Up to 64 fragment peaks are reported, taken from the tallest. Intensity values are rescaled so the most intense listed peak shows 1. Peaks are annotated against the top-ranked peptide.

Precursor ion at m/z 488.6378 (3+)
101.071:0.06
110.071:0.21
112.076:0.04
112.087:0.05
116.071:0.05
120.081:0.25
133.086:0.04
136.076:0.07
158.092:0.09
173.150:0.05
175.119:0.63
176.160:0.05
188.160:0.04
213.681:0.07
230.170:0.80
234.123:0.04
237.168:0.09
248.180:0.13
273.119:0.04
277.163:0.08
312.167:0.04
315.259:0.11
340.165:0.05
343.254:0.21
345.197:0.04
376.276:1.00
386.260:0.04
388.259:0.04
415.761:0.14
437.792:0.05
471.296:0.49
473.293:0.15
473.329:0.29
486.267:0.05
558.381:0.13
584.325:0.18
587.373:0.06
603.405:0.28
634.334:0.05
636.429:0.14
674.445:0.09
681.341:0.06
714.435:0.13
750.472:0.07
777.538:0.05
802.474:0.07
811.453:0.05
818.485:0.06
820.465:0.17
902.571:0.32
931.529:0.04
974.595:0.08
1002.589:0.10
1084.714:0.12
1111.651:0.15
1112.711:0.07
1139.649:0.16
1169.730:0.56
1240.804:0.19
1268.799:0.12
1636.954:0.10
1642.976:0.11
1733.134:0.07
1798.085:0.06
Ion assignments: {"y1+": 376.28, "tag ion": 230.17, "Imm-F": 120.08, "b2+": 473.29, "y3+": 636.43, "b4+": 714.44, "a3+": 558.38, "y6-NH3+": 974.60, "y4+": 750.47, "Imm-Q": 101.07, "b5-NH3+": 811.45}
Interpretation: K(+229.16)DLQNFLK(+229.16)
Estimated confidence: 45%
Competing matches: (+229.16)-KDLQNFLK(+229.16) (20%)
Neutral mass: 1462.892 Da

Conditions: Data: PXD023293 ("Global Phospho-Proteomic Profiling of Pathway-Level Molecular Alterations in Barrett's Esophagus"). The sample was sourced from Homo sapiens. Sample details: material: esophageal biopsy; multiplexed: Barrett's esophagus, paired adjacent normal and non-Barrett's control biopsies. Digested with trypsin. Note that the instrument was Q Exactive HF-X. Where isotope peaks gave a fragment's charge, it was converted to its singly charged m/z.